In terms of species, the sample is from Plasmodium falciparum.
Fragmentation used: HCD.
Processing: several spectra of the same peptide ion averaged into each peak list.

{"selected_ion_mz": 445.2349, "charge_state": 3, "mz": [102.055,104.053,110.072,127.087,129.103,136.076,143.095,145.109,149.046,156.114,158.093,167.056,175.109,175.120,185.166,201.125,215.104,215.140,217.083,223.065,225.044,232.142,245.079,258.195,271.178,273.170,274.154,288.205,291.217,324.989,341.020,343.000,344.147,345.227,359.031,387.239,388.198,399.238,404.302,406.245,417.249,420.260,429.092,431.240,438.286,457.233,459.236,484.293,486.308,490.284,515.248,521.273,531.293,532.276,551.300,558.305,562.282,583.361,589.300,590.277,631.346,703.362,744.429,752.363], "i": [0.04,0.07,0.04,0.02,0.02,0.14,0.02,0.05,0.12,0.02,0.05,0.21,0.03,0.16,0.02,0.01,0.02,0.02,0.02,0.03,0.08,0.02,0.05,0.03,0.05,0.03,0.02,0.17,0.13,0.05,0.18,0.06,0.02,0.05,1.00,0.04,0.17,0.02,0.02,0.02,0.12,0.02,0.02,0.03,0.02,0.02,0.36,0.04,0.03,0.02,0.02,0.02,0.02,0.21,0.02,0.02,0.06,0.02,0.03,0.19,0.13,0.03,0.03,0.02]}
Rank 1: [iTRAQ4plex]-QDAMLVDELR, 99%
Modified residues: an iTRAQ 4-plex tag on the N-terminus
Monoisotopic mass: 1332.6829 Da
Annotation:
- Imm-E, 102.06
- Imm-M, 104.05
- intact tag, 145.11
- y1-NH3, 158.09
- y1, 175.12
- y2-NH3, 271.18
- b1, 273.17
- y2, 288.21
- int(VDE), 344.15
- b2, 388.20
- y3-H2O, 399.24
- y3, 417.25
- a3, 431.24
- int(LVDE), 457.23
- b3, 459.24
- y4-NH3, 515.25
- y4, 532.28
- a4, 562.28
- b4, 590.28
- y5, 631.35
- b5, 703.36
- y6, 744.43